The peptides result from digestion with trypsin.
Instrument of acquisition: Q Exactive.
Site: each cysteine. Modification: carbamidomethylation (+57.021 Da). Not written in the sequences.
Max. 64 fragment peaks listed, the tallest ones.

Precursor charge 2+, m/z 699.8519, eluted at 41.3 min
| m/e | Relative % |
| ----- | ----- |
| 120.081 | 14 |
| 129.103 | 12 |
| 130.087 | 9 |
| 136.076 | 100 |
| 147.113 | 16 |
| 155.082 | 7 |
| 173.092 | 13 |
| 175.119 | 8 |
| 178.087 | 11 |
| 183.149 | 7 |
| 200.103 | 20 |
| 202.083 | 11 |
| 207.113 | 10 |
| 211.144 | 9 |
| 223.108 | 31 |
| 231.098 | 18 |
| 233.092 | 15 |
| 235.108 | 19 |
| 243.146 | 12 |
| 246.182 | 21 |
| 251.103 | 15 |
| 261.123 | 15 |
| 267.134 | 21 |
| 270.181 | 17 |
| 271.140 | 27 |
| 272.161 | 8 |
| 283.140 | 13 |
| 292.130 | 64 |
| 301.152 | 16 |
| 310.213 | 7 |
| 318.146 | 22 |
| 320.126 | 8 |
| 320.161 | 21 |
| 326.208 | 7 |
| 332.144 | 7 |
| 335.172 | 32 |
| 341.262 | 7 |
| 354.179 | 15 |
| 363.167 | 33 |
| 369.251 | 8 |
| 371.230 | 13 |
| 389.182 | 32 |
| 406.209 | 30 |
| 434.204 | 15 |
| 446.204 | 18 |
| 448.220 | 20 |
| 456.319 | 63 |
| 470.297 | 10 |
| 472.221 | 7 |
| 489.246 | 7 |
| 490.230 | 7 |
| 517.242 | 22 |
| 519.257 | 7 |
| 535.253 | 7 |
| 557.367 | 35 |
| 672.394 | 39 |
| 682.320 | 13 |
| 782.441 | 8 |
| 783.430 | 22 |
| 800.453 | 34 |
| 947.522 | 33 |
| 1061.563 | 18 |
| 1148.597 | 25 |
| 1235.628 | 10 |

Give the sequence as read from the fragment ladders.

Precursor m/z 699.8519, charge 2+, neutral mass 1397.689 Da.

With water plus a proton (19.018) as the starting point, the y ladder from the C-terminus reads:
y1 147.113: +128.095 = K
y2 246.182: +99.069 = V
y4 456.319: +210.137 = tentatively L/I + P, order unknown
y5 557.367: +101.048 = T
y6 672.394: +115.027 = D
y7 800.453: +128.059 = Q
y8 947.522: +147.069 = F
y9 1061.563: +114.041 = N
y10 1148.597: +87.034 = S
y11 1235.628: +87.031 = S
From the last y ion to the whole peptide (MH+): 163.07 = Y

Partial sequence: YSSNFQDT[gap 210.137]VK.

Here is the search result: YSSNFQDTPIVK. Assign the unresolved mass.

210.137: PI, 210.137 by calculation
Whole peptide: calculated 1397.683 Da, measured 1397.689.

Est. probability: 99%
Fragment assignments: 136.08 = Y immonium, 456.32 = y4, 672.39 = y6, 557.37 = y5, 800.45 = y7, 947.52 = y8, 223.11 = a2, 1148.60 = y10, 783.43 = y7-NH3, 246.18 = y2, 1061.56 = y9, 147.11 = y1, 251.10 = b2, 233.09 = b2-H2O, 120.08 = F immonium, 129.10 = y1-H2O, 202.08 = internal SN, 1235.63 = y11, 211.14 = internal PI, 130.09 = y1-NH3, 320.13 = b3-H2O, 782.44 = y7-H2O, 310.21 = internal PIV, 183.15 = internal PI-CO